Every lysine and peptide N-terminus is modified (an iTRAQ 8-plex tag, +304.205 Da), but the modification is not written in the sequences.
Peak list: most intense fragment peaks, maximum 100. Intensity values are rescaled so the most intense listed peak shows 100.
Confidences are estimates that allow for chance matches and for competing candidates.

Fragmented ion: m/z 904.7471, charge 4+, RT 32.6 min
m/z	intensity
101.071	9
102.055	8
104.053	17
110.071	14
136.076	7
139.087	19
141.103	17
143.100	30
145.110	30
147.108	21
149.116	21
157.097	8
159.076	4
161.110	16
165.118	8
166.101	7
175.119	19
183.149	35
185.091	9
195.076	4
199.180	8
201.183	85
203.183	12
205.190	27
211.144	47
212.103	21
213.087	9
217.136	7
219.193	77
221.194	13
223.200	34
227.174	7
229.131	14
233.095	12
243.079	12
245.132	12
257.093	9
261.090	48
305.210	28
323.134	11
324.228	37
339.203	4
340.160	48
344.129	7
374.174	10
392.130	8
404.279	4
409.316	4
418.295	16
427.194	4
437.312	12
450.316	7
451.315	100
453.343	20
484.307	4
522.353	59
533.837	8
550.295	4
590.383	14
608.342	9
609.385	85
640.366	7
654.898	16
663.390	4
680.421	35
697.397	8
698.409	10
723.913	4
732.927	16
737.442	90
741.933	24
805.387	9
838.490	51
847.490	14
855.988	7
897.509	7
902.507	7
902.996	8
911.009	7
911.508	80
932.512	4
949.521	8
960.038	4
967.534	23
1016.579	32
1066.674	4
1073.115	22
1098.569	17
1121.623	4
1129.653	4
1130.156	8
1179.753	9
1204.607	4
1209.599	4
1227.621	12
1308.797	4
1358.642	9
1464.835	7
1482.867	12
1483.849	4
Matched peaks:
- 451.32: y1+
- 522.35: y2+
- 609.39: y3+
- 680.42: y4+
- 737.44: y5+
- 838.49: y6+
- 967.53: y7+
- 1098.57: y8+
- 1227.62: y9+
- 1358.64: y10+
- 484.31: b3++
- 1066.67: b4+
- 533.84: b4++
- 1179.75: b5+
- 590.38: b5++
- 1308.80: b6+
- 654.90: b6++
- 698.41: b7++
- 1482.87: b8+
- 741.93: b8++
- 847.49: b10++
- 911.51: b11++
- 960.04: b12++
- 1016.58: b13++
- 1073.12: b14++
- 1129.65: b15++
- 663.39: y4-NH3+
- 949.52: y7-H2O+
- 1209.60: y9-H2O+
- 1464.84: b8-H2O+
- 732.93: b8-H2O++
- 902.51: b11-H2O++
- 903.00: b11-NH3++
- 157.10: int(SP-CO)
- 159.08: int(TG)
- 183.15: int(PL-CO)
- 185.09: int(SP)
- 199.18: int(LL-CO)
- 211.14: int(PL)
- 212.10: int(PN)
- 217.14: int(IM-CO)
- 227.17: int(LL)
- 233.10: int(ME-CO)
- 243.08: int(ME-H2O)
- 245.13: int(IM)
- 261.09: int(ME)
- 324.23: int(PLL)
- 339.20: int(QPL)
- 340.16: int(PNQ)
- 374.17: int(IME)
- 392.13: int(MEM)
- 427.19: int(SPNQ)
- 437.31: int(PLLI)
- 550.30: int(PNQPL)
- 697.40: int(PLLIME)
- 101.07: imm. Q
- 102.06: imm. E
- 104.05: imm. M
- 305.21: whole tag
- 1130.16: b15++ isotope
Peptide: TKEVIESSPNQPLLIMEMETGASAK [99%]
Molecular formula: C136[13C]21H267N38[15N]3O50S2 | Calculated mass: 3614.9667 Da | Precursor error: -2.1 ppm | Matched intensity: 66% | Bonds covered: 21 of 24 | Protein match: Alanine--tRNA ligase (AARS, A0A3Q1FTP4) | Position in protein: 845-869 | Order not fixed by the main ion series: T1-E3, P9-N10

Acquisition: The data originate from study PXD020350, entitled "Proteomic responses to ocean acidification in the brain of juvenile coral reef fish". Sample organism: Acanthochromis polyacanthus. Whole brain proteins from AllPrep flow-through, acetone precipitated, urea lysis, trypsin digestion, Sep-Pak desalting, iTRAQ 8-plex labelling of pooled samples, SCX fractionation into 15 fractions, nanoLC-MS/MS on Q Exactive HF, positive mode, top-10 HCD, three technical replicates. Recorded for this sample: material: whole brain; time: juvenile, 5 weeks old; extract: protein, tryptic peptides, SCX fractionated; mixed channels: control and elevated CO2 (short-term, long-term, inter-generational) for sensitive and tolerant parental phenotypes. Enzyme used for proteolysis: trypsin. Measured on Q Exactive HF.